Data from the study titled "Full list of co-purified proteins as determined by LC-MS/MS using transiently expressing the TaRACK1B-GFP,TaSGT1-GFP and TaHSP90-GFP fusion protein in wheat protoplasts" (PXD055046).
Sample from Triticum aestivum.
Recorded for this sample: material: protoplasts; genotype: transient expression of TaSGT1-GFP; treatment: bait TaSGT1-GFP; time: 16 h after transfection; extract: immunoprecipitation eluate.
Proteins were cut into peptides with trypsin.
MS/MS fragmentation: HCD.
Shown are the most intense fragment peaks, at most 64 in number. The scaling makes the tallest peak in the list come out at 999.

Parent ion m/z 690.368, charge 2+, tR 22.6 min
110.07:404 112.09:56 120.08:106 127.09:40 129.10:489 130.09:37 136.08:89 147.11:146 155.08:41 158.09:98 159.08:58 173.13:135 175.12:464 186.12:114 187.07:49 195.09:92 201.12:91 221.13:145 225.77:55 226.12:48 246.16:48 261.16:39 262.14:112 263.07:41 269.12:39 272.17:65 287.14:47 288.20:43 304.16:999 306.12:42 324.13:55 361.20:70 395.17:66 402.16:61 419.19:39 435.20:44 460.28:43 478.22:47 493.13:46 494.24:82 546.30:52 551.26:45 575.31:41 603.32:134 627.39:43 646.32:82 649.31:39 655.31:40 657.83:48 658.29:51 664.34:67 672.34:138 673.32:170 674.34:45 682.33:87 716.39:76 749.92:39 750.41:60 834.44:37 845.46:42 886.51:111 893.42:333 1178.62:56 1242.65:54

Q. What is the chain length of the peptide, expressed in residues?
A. It has 15 residues.

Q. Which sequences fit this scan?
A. HGEAVGIIGPSGTGK (high)

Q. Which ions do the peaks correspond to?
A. y1 +K (147.11), y6 (546.30), y7 +G (603.32), y8 +I (716.39), y10 +GI (886.51), y14 (1242.65), b2 +HG (195.09), b3 +E (324.13), b4 +A (395.17), b5 +V (494.24), b6 +G (551.26), b7 +I (664.34), b9 +IG (834.44), y1-H2O (129.10), y1-NH3 (130.09), y2-H2O (186.12), b3-H2O (306.12), Imm-H (110.07)

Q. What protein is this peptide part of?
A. ABC transporter domain-containing protein (A0A3B6MX62), residues 158 to 172 (not unique: other genes encoding it, 3).

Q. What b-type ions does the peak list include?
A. b2, b3, b4, b5, b6, b7 and b9.